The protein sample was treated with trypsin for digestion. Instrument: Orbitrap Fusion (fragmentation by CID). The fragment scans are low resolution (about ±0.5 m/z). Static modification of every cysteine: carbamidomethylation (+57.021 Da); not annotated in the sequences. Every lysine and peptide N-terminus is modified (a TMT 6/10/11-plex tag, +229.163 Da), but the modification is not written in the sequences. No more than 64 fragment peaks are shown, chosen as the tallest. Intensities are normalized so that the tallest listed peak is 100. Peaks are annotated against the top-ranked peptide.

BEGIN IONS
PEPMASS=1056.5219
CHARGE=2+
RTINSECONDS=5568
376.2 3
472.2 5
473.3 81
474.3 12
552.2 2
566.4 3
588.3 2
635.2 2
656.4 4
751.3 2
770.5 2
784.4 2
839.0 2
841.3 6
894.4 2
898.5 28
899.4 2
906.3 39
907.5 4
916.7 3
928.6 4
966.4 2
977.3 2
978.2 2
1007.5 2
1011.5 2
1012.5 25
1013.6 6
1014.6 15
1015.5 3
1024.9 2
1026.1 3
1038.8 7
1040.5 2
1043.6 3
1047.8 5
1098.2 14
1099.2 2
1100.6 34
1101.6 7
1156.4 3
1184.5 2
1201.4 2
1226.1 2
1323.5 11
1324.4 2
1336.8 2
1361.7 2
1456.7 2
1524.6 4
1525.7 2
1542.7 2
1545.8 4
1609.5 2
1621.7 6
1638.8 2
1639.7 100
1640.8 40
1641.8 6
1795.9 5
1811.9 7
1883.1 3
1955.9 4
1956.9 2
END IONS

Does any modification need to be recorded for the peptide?
No, nothing to report.

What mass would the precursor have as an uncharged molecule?
The calculation (m/z − 1.00728) × 2 returns 2111.029 Da.

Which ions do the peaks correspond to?
y1 +K at 376.2, y2 +P at 473.3, y3 +D at 588.3, y4 +Y at 751.3, y5 +F at 898.5, y7 +GG at 1012.5, y13 at 1456.7, y18 at 1795.9, b6 at 656.4, b8 +GG at 770.5, b10 +AS at 928.6, b12 +GD at 1100.6, b15 +GGF at 1361.7, b16 +Y at 1524.6, b17 +D at 1639.7, b17-H2O at 1621.7, precursor-H2O(2+) at 1047.8, y2 isotope at 474.3, y5 isotope at 899.4, y7 isotope at 1013.6, b12 isotope at 1101.6, b16 isotope at 1525.7, b17 isotope at 1640.8

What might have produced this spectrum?
SPGGAGGGASGDGGFYDPK (very high)